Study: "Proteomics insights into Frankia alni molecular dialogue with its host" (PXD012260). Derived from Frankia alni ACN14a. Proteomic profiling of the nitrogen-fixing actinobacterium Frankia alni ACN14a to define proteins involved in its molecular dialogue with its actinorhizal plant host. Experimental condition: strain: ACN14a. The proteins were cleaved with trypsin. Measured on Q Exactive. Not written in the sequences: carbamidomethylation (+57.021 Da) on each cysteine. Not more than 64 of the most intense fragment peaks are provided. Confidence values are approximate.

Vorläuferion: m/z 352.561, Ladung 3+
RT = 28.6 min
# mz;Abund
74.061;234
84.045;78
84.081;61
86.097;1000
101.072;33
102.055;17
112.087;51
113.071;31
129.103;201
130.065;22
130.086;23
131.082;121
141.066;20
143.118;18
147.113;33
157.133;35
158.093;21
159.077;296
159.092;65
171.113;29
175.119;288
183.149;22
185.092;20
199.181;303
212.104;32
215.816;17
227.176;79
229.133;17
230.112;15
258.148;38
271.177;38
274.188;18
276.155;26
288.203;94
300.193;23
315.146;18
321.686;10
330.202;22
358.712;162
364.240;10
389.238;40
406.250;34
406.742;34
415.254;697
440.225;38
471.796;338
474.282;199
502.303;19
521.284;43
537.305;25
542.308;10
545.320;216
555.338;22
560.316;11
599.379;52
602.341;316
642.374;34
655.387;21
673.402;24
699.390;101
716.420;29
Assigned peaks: immonium L/I at 86.097 | y7 2+ at 415.254 | y8 2+ at 471.796 | a2 at 199.181 | y1 at 175.119 | y6 2+ at 358.712 | y6-NH3 at 699.390 | b2 at 227.176 | immonium Q-NH3 at 84.045 | immonium R-NH3 at 112.087 | y7-NH3 2+ at 406.742 | y5-NH3 at 642.374 | y7-H2O 2+ at 406.250 | immonium Q at 101.072 | y6 at 716.420 | int LG at 171.113 | y5 2+ at 330.202 | y4-NH3 at 555.338 | y1-NH3 at 158.093 | int LG-CO at 143.118 | y5-NH3 2+ at 321.686
Candidate: ILLGSQLRR (confidence 0.98)
Mods: none
Calculated mass: 1054.6611 Da
Explained intensity: 57%
Backbone bonds with an ion: 5 of 8
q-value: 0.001
From protein: HTH cro/C1-type domain-containing protein (FRAAL5620, Q0RE59)
Observed mass: 1054.661 Da
Order not fixed by the main ion series: S5-R8